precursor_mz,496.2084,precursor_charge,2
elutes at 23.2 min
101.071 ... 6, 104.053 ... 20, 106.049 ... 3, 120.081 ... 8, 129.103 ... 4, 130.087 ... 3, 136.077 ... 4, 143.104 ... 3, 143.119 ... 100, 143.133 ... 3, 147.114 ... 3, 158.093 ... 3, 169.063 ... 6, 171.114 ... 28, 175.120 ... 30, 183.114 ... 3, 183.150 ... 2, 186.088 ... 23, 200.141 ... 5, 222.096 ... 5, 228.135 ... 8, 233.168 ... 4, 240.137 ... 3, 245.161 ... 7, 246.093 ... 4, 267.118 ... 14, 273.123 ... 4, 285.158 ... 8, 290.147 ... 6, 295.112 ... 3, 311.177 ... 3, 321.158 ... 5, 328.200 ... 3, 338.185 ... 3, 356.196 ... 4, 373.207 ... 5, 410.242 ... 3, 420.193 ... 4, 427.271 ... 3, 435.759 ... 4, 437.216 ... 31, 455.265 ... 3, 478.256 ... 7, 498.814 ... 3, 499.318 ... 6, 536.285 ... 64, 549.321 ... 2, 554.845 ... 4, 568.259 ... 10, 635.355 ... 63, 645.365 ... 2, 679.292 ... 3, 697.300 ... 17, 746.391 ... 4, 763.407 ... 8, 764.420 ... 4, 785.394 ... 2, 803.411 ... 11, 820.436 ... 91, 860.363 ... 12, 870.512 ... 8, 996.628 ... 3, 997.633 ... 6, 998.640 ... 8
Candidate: MYEFMDR 90%; else MYEMFDR 10%
Modifications: none
Formula: C43H62N10O13S2
Calculated mass: 990.3939 Da
Share of listed intensity explained: 18%
Cleavages seen: 5 of 6
Organism: Acididesulfobacillus acetoxydans
Neutral mass: 990.402 Da
Order taken from the database: F4-M5
Peak annotations under the best match: 104.053 (immonium M); 120.081 (immonium F); 136.077 (immonium Y); 158.093 (y1-NH3); 175.120 (y1); 267.118 (a2); 273.123 (y2-NH3); 290.147 (y2); 295.112 (b2); 568.259 (y4); 679.292 (y5-H2O); 697.300 (y5); 860.363 (y6)
Another precursor seems to contribute: GIGQVVFDR/2 at m/z 495.77, with 171.114 (b2); 228.135 (b3); 356.196 (b4); 437.216 (y3); 455.265 (b5); 536.285 (y4); 635.355 (y5); 820.436 (y7)

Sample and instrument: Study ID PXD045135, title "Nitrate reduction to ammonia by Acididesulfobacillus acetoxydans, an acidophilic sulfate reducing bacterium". Sample origin: Acididesulfobacillus acetoxydans. The digest was prepared with trypsin. Measured on Orbitrap Exploris 480 (HCD).